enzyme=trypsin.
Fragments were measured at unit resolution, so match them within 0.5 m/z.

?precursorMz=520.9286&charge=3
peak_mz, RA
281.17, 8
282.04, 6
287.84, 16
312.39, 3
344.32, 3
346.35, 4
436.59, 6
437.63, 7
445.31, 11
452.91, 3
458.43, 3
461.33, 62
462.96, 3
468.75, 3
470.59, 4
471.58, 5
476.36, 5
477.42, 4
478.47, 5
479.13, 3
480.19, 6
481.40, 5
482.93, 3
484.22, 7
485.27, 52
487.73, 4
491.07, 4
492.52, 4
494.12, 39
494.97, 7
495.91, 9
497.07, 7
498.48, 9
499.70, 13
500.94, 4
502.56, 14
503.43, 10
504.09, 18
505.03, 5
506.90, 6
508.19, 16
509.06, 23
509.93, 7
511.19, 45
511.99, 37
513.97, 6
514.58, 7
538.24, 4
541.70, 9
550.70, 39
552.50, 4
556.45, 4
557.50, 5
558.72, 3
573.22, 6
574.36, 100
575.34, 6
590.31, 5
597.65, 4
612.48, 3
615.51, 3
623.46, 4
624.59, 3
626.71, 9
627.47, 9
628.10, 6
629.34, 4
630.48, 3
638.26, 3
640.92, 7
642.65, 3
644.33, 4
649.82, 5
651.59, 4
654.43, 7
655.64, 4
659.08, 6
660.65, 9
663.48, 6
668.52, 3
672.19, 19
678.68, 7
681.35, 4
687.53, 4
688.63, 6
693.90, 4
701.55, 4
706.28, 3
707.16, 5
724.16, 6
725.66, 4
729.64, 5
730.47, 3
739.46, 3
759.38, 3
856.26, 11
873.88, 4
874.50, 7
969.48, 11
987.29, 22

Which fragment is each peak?
y4 461.33, y5 574.36, y5²⁺ 287.84, y6 687.53, y8²⁺ 445.31, b6 672.19, b8 874.50, b9 987.29, b9²⁺ 494.12, b10²⁺ 550.70, b9-H2O 969.48, b9-H2O²⁺ or b4-NH3 485.27, y5 13C 575.34

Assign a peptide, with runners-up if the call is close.
MLQEAVDSLIDNGR (0.99)

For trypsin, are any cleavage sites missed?
Count: 0.

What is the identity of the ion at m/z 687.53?
The peak at m/z 687.53 belongs to y6, i.e. the last 6 residues (LIDNGR), charge 1+.

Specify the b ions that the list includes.
b6, b8, b9 and b10.